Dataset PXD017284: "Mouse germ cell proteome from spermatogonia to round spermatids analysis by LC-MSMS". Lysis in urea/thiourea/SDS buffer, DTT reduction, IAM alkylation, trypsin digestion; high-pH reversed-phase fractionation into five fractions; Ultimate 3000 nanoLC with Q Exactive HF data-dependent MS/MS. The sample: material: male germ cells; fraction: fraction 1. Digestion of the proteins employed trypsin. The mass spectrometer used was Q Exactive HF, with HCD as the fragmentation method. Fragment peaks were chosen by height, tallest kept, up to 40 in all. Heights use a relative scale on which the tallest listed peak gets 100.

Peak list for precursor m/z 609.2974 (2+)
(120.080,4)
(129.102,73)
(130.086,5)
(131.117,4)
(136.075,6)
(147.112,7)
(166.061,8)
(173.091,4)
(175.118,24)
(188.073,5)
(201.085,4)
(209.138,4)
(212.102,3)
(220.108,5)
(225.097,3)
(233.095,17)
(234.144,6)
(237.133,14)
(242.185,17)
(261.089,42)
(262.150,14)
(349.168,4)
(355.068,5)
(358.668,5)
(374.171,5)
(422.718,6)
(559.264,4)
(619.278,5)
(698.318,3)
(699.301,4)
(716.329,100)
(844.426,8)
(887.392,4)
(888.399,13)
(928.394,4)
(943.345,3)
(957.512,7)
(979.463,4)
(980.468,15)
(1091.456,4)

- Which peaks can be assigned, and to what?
  175.118 (y1), 619.278 (y6), 716.329 (y7), 358.668 (y7++), 844.426 (y8), 422.718 (y8++), 957.512 (y9), 261.089 (b2), 374.171 (b3), 698.318 (y7-H2O), 699.301 (y7-NH3), 233.095 (a2), 212.102 (internal PN), 242.185 (internal LK)

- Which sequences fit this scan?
  MELKPNAGSDR, confident